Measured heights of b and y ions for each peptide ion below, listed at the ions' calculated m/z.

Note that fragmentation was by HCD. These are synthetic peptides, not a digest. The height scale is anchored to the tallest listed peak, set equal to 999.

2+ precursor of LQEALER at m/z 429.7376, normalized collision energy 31
(175.119,180) y1
(242.150,170) b2
(304.162,110) y2
(371.193,20) b3
(417.246,100) y3
(488.283,340) y4
(617.325,999) y5
(745.384,240) y6

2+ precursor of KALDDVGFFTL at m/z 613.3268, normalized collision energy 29
(132.102,410) y1
(233.150,999) y2
(380.218,80) y3
(423.721,30) b8^2
(497.256,20) b9^2
(547.779,160) b10^2
(642.346,100) b6
(699.367,80) b7
(846.436,509) b8
(993.504,639) b9
(1094.552,240) b10

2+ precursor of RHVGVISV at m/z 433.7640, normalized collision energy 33
(118.086,260) y1
(205.118,699) y2
(225.632,210) b4^2
(275.166,170) b5^2
(294.167,90) b2
(331.708,20) b6^2
(375.224,60) b7^2
(393.236,100) b3
(450.257,400) b4
(549.326,999) b5
(662.410,220) b6
(749.442,50) b7

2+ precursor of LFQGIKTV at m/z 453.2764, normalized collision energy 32
(118.086,184) y1
(219.134,276) y2
(261.160,486) b2
(323.200,39) y6^2
(347.229,999) y3
(389.218,79) b3
(396.734,79) y7^2
(446.240,223) b4
(460.313,105) y4
(517.334,657) y5
(559.324,26) b5
(645.393,500) y6
(788.466,53) b7
(792.461,408) y7

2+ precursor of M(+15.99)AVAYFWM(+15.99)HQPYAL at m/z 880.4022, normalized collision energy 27
(132.102,20) y1
(203.139,30) y2
(219.080,549) b2
(318.148,999) b3
(366.202,20) y3
(389.185,290) b4
(463.255,220) y4
(552.249,110) b5
(585.249,20) b9^2
(591.314,40) y5
(649.278,200) b10^2
(697.805,70) b11^2
(699.317,70) b6
(728.373,100) y6
(779.336,110) b12^2
(814.855,60) b13^2
(875.408,70) y7
(885.396,30) b7
(1032.432,20) b8
(1061.487,140) y8
(1169.491,70) b9
(1208.556,180) y9
(1297.549,140) b10
(1371.619,200) y10
(1442.656,280) y11
(1541.725,60) y12

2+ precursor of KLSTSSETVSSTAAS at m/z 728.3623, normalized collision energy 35
(106.050,195) y1
(177.087,427) y2
(242.186,122) b2
(248.124,73) y3
(329.218,61) b3
(417.714,219) b8^2
(430.266,61) b4
(467.248,183) b9^2
(510.764,707) b10^2
(517.298,85) b5
(604.330,61) b6
(622.304,122) y7
(733.373,305) b7
(834.420,792) b8
(933.489,999) b9
(1020.521,268) b10
(1107.553,61) b11
(1208.600,85) b12

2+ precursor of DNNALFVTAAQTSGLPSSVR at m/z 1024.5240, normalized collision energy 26
(175.119,60) y1
(230.077,70) b2
(274.187,20) y2
(344.120,120) b3
(361.219,50) y3
(415.157,470) b4
(448.251,20) y4
(528.241,240) b5
(545.304,999) y5
(658.388,60) y6
(675.310,180) b6
(715.410,180) y7
(774.378,140) b7
(802.442,210) y8
(875.426,70) b8
(903.489,260) y9
(946.463,70) b9
(1017.500,80) b10
(1031.548,250) y10
(1102.585,380) y11
(1145.559,20) b11
(1173.622,270) y12
(1246.606,30) b12
(1274.670,480) y13
(1373.738,180) y14
(1520.807,40) y15

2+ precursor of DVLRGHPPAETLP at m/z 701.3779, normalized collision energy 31
(116.071,218) y1
(229.155,91) y2
(388.214,54) b7^2
(436.741,18) b8^2
(472.259,145) b9^2
(484.288,36) b4
(536.780,509) b10^2
(541.309,36) b5
(587.304,981) b11^2
(627.335,18) y6
(643.846,509) b12^2
(678.368,999) b6
(724.388,254) y7
(775.421,91) b7
(1072.553,54) b10
(1173.601,54) b11
(1286.685,36) b12

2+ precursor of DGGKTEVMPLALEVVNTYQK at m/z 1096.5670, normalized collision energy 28
(358.172,111) b4
(438.235,111) y3
(459.220,166) b5
(588.262,222) b6
(653.325,166) y5
(687.331,444) b7
(752.394,111) y6
(818.371,721) b8
(851.462,111) y7
(980.505,166) y8
(1028.508,111) b10
(1039.054,222) y19^2
(1093.589,166) y9
(1099.545,111) b11
(1164.626,111) y10
(1374.763,999) y12
(1505.803,389) y13
(1604.872,111) y14

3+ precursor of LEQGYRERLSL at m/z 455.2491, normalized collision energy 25
(243.134,110) b2
(497.277,130) y8^2
(561.307,999) y9^2
(616.823,100) b10^2
(625.828,899) y10^2